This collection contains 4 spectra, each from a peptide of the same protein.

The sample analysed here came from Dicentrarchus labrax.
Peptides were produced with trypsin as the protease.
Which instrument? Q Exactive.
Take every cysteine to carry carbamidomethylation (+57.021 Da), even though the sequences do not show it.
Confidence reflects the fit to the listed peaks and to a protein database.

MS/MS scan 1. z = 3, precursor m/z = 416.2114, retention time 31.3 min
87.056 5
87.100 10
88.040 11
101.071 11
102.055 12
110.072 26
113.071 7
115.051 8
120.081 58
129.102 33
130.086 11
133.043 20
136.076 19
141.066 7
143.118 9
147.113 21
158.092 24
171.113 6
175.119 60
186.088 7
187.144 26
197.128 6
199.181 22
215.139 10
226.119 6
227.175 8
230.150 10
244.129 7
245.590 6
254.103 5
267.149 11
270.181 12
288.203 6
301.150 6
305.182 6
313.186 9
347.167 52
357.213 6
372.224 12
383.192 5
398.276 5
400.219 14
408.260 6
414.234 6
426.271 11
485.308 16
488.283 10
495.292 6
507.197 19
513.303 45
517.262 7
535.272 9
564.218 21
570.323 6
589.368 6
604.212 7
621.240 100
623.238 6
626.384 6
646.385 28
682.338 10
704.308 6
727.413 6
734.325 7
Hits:
- DKGVLLGGCGDR, probability 98%
Peak identities:
87.056 5 GG-CO internal
87.100 10 none
88.040 11 a1
101.071 11 none
102.055 12 none
110.072 26 none
113.071 7 none
115.051 8 GG internal
120.081 58 none
129.102 33 none
130.086 11 none
133.043 20 C(cam) immonium
136.076 19 none
141.066 7 none
143.118 9 LG-CO internal
147.113 21 none
158.092 24 y1-NH3
171.113 6 LG internal
175.119 60 y1
186.088 7 none
187.144 26 none
197.128 6 none
199.181 22 LL-CO internal
215.139 10 none
226.119 6 b2-H2O
227.175 8 LL internal
230.150 10 none
244.129 7 b2
245.590 6 y4-NH3^2+
254.103 5 y4^2+
267.149 11 none
270.181 12 GVL internal
288.203 6 none
301.150 6 b3
305.182 6 b6-NH3^2+
313.186 9 none
347.167 52 y3
357.213 6 none
372.224 12 a4
383.192 5 b4-NH3
398.276 5 KGVL internal
400.219 14 b4
408.260 6 none
414.234 6 none
426.271 11 none
485.308 16 a5
488.283 10 none
495.292 6 b5-H2O
507.197 19 y4
513.303 45 b5
517.262 7 none
535.272 9 none
564.218 21 y5
570.323 6 none
589.368 6 none
604.212 7 y6-NH3
621.240 100 y6
623.238 6 none
626.384 6 b6
646.385 28 none
682.338 10 none
704.308 6 none
727.413 6 none
734.325 7 y7

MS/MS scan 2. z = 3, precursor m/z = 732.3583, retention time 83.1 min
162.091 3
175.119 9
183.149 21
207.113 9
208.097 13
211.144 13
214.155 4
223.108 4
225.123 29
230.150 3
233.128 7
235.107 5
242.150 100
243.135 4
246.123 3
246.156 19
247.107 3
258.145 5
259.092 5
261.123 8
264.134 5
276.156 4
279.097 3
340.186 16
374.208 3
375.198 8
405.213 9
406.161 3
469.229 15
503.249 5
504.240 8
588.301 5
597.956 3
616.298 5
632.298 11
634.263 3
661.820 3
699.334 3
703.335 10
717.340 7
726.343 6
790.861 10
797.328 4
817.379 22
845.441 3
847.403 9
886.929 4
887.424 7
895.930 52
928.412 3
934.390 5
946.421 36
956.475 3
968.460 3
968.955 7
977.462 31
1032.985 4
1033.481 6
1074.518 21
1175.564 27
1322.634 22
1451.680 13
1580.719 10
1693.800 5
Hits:
- LQYPLEEFTKENAQEEAR, probability 99%
Peak identities:
162.091 3 none
175.119 9 y1
183.149 21 PL-CO internal
207.113 9 none
208.097 13 none
211.144 13 PL internal
214.155 4 a2
223.108 4 none
225.123 29 b2-NH3
230.150 3 TK internal
233.128 7 YP-CO internal
235.107 5 none
242.150 100 b2
243.135 4 LE internal
246.123 3 none
246.156 19 y2
247.107 3 none
258.145 5 KE internal
259.092 5 EE internal
261.123 8 YP internal
264.134 5 none
276.156 4 none
279.097 3 none
340.186 16 PLE internal
374.208 3 YPL internal
375.198 8 y3
405.213 9 b3
406.161 3 EEF internal
469.229 15 PLEE internal
503.249 5 YPLE internal
504.240 8 y4
588.301 5 none
597.956 3 none
616.298 5 PLEEF internal
632.298 11 y5
634.263 3 none
661.820 3 y11^2+
699.334 3 none
703.335 10 y6
717.340 7 y12-H2O^2+
726.343 6 y12^2+
790.861 10 y13^2+
797.328 4 none
817.379 22 y7
845.441 3 none
847.403 9 y14^2+
886.929 4 y15-H2O^2+
887.424 7 y15-NH3^2+
895.930 52 y15^2+
928.412 3 y8-H2O
934.390 5 none
946.421 36 y8
956.475 3 none
968.460 3 y16-H2O^2+
968.955 7 y16-NH3^2+
977.462 31 y16^2+
1032.985 4 y17-NH3^2+
1033.481 6 y17-NH3^2+ iso1
1074.518 21 y9
1175.564 27 y10
1322.634 22 y11
1451.680 13 y12
1580.719 10 y13
1693.800 5 y14

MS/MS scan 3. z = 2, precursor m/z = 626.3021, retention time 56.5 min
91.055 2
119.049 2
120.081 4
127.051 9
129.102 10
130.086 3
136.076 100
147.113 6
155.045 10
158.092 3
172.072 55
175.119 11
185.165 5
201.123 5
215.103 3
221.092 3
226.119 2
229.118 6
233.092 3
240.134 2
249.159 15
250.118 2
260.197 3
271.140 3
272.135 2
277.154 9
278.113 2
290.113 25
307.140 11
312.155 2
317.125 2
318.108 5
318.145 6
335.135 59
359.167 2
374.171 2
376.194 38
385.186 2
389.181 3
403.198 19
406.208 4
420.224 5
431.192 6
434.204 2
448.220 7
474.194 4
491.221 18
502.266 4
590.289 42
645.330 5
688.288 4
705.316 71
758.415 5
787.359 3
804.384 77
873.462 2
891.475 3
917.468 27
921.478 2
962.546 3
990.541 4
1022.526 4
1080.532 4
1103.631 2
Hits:
- GNYLVDVDSNR, probability 99%
Peak identities:
91.055 2 none
119.049 2 none
120.081 4 none
127.051 9 none
129.102 10 none
130.086 3 none
136.076 100 Y immonium
147.113 6 none
155.045 10 b2-NH3
158.092 3 y1-NH3
172.072 55 b2
175.119 11 y1
185.165 5 none
201.123 5 none
215.103 3 VD internal
221.092 3 none
226.119 2 none
229.118 6 none
233.092 3 none
240.134 2 none
249.159 15 YL-CO internal
250.118 2 NY-CO internal
260.197 3 none
271.140 3 none
272.135 2 y2-NH3
277.154 9 YL internal
278.113 2 NY internal
290.113 25 none
307.140 11 a3
312.155 2 none
317.125 2 b3-H2O
318.108 5 b3-NH3
318.145 6 none
335.135 59 b3
359.167 2 y3-NH3
374.171 2 none
376.194 38 y3
385.186 2 none
389.181 3 none
403.198 19 none
406.208 4 none
420.224 5 a4
431.192 6 b4-NH3
434.204 2 none
448.220 7 b4
474.194 4 y4-NH3
491.221 18 y4
502.266 4 none
590.289 42 y5
645.330 5 none
688.288 4 y6-NH3
705.316 71 y6
758.415 5 none
787.359 3 y7-NH3
804.384 77 y7
873.462 2 none
891.475 3 none
917.468 27 y8
921.478 2 none
962.546 3 none
990.541 4 none
1022.526 4 none
1080.532 4 y9
1103.631 2 none

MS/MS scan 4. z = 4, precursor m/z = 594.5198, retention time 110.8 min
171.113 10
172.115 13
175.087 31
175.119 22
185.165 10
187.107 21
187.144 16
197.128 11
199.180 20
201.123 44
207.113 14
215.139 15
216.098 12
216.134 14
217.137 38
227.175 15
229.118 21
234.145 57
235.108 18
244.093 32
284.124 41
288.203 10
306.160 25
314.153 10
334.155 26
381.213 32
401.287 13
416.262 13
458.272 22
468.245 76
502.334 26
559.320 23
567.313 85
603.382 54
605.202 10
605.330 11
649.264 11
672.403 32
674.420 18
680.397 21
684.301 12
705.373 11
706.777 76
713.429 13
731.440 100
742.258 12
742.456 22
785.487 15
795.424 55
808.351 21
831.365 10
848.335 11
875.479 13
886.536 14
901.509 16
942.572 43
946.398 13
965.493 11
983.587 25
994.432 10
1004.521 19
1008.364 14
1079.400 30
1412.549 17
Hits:
- FWAHEHWGMDDPADIVSFSK, probability 99%
Peak identities:
171.113 10 none
172.115 13 none
175.087 31 none
175.119 22 none
185.165 10 none
187.107 21 none
187.144 16 none
197.128 11 none
199.180 20 none
201.123 44 none
207.113 14 none
215.139 15 none
216.098 12 none
216.134 14 y2-H2O
217.137 38 none
227.175 15 none
229.118 21 none
234.145 57 y2
235.108 18 none
244.093 32 none
284.124 41 DPA internal
288.203 10 none
306.160 25 a2
314.153 10 none
334.155 26 b2
381.213 32 y3
401.287 13 none
416.262 13 none
458.272 22 none
468.245 76 y4
502.334 26 none
559.320 23 none
567.313 85 y5
603.382 54 none
605.202 10 none
605.330 11 none
649.264 11 b10^2+
672.403 32 none
674.420 18 none
680.397 21 y6
684.301 12 none
705.373 11 none
706.777 76 b11^2+
713.429 13 none
731.440 100 none
742.258 12 none
742.456 22 none
785.487 15 none
795.424 55 y7
808.351 21 b6
831.365 10 none
848.335 11 b14^2+
875.479 13 none
886.536 14 none
901.509 16 none
942.572 43 none
946.398 13 none
965.493 11 none
983.587 25 none
994.432 10 b7
1004.521 19 none
1008.364 14 none
1079.400 30 none
1412.549 17 b11

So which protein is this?
4-aminobutyrate aminotransferase, mitochondrial (abat, A0A8C4DWV3).

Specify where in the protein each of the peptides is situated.
GNYLVDVDSNR (93-103), LQYPLEEFTKENAQEEAR (258-275), FWAHEHWGMDDPADIVSFSK (345-364), DKGVLLGGCGDR (466-477).

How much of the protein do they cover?
61 of 507 residues; coverage 12%.